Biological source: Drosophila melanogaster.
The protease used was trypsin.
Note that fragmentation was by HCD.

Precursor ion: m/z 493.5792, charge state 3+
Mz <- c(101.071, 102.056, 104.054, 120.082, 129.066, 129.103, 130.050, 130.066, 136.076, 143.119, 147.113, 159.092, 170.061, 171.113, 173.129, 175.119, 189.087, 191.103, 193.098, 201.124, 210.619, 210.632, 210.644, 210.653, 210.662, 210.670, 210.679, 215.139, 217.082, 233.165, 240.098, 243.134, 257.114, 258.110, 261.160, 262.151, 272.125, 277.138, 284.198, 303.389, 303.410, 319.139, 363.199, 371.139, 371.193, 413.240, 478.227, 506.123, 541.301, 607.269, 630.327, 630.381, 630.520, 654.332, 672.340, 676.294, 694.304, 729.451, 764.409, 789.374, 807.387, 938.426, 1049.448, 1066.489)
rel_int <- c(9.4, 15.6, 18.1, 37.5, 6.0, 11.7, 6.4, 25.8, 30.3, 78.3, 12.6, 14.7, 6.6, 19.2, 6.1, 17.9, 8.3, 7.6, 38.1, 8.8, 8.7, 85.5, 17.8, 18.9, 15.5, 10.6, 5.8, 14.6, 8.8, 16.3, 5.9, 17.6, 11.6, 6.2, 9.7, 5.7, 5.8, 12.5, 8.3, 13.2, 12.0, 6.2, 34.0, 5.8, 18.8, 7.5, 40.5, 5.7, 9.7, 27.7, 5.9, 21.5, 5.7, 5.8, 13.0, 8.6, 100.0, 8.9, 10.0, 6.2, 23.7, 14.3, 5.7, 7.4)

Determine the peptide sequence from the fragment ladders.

Precursor: m/z 493.5792; charge: 3+; neutral mass: 1477.716 Da.

We read the y series from the C-terminus, starting from water plus a proton (19.018):
y1 175.119: +156.101 = R
y2 262.151: +87.032 = S
y3 363.199: +101.048 = T
y4 478.227: +115.028 = D
y5 607.269: +129.042 = E
y6 694.304: +87.035 = S
y7 807.387: +113.083 = L/I
y8 938.426: +131.039 = M
y9 1066.489: +128.063 = Q
From the last y ion to the whole peptide (MH+): 412.23 = residues not identified by this step

b ions read from the N-terminal end; the starting point is a proton (1.007):
b2 171.113: +170.106 = a gap (could be A + V, or G + L/I, in either order)
b3 284.198: +113.085 = L/I
b4 413.240: +129.042 = E
b5 541.301: +128.061 = Q
b6 672.340: +131.039 = M

Partial sequence: [gap 170.106]LEQMLSEDTSR. Leu and Ile weigh the same, so both are written L.

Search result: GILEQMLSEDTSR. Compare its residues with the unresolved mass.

GI weighs 170.106, for the gap of 170.106.
Whole peptide: calculated 1477.708 Da, measured 1477.716.

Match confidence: very high
Annotated peaks: immonium Q (101.071), immonium E (102.056), immonium M (104.054), a2 (143.119), b2 (171.113), int(LS-28) (173.129), y1 (175.119), int(TS) (189.087), int(LS) (201.124), int(LE-28) (215.139), int(SE) (217.082), int(EQ-18) (240.098), int(LE) (243.134), int(EQ) (258.110), y2 (262.151), b3 (284.198), y3 (363.199), int(LEQ) (371.193), b4 (413.240), y4 (478.227), b5 (541.301), y5 (607.269), b6-18 (654.332), b6 (672.340), y6-18 (676.294), y6 (694.304), y7-18 (789.374), y7 (807.387), y8 (938.426), y9 (1066.489)